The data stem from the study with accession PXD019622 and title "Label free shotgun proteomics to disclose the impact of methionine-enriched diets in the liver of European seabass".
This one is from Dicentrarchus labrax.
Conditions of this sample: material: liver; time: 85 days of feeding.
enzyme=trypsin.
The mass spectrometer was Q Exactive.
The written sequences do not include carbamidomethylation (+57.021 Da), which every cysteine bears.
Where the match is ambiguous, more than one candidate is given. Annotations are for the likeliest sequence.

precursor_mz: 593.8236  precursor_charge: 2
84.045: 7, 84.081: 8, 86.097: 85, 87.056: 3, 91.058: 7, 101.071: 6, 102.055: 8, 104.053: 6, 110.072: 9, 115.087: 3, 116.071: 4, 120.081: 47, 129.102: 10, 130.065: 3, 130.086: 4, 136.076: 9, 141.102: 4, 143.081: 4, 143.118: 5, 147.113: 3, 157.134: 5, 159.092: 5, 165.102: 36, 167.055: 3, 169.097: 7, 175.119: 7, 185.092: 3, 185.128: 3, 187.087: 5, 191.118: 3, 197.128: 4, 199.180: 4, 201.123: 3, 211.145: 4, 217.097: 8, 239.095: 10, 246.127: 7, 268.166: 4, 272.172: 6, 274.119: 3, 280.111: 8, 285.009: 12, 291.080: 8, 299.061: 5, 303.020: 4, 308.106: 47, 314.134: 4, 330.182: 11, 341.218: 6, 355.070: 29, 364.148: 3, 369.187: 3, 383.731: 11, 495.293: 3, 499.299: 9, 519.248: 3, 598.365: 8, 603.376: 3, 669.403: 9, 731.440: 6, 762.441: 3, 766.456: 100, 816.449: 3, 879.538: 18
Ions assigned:
175.119	y1
272.172	y2
499.299	y4
598.365	y5
669.403	y6
766.456	y7
383.731	y7(2+)
879.538	y8
308.106	b2
369.187	y3-17
280.111	a2
141.102	int PA-28
169.097	int PA
211.145	int LP
246.127	int CL-28
268.166	int PAV
274.119	int CL
495.293	int PAVLN
86.097	Imm-L/I
87.056	Imm-N
120.081	Imm-F
Shortlist:
#1 FCLPAVLNPR 99%
Modifications: only the fixed ones; Formula: C54H87N15O13S; Error: -0.2 ppm; Bond coverage: 7 of 9; Residues whose order the peaks leave open: F1-C2, L7-N8